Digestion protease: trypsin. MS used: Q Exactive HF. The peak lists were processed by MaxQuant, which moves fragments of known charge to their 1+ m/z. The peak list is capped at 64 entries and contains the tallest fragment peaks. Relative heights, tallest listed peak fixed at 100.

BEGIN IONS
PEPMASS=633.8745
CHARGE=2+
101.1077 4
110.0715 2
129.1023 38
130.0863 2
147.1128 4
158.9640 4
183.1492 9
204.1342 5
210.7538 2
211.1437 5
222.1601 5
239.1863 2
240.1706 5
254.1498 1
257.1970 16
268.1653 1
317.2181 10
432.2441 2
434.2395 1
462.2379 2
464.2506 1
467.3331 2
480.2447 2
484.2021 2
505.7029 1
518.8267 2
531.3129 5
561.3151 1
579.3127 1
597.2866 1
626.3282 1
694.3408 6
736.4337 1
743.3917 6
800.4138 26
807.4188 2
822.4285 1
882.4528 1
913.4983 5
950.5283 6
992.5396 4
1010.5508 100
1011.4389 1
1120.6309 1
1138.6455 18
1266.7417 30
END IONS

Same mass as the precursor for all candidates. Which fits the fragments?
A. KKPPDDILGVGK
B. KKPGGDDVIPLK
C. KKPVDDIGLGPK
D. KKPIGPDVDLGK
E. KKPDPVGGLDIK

Candidate D. Count the b and y ions that match: 7 for A, 6 for B, 6 for C, 15 for D and 6 for E.

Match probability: 99%
Peak annotations: 1010.55: y10, 129.10: y1-H2O, 1266.74: prec, 800.41: y8, 1138.65: y11, 257.20: b2, 317.22: y3, 183.15: internal PI-CO, 743.39: y7, 950.53: b9, 240.17: b2-NH3, 913.50: y9, 204.13: y2, 211.14: internal PI, 531.31: y5, 101.11: a1, 992.54: y10-H2O, 147.11: y1, 467.33: b4, 432.24: y4, 480.24: internal PIGPD, 239.19: b2-H2O, 130.09: y1-NH3, 579.31: internal PIGPDV, 268.17: internal PIG, 561.32: y11-NH3++, 736.43: b7, 597.29: internal PDVDLG, 1120.63: b11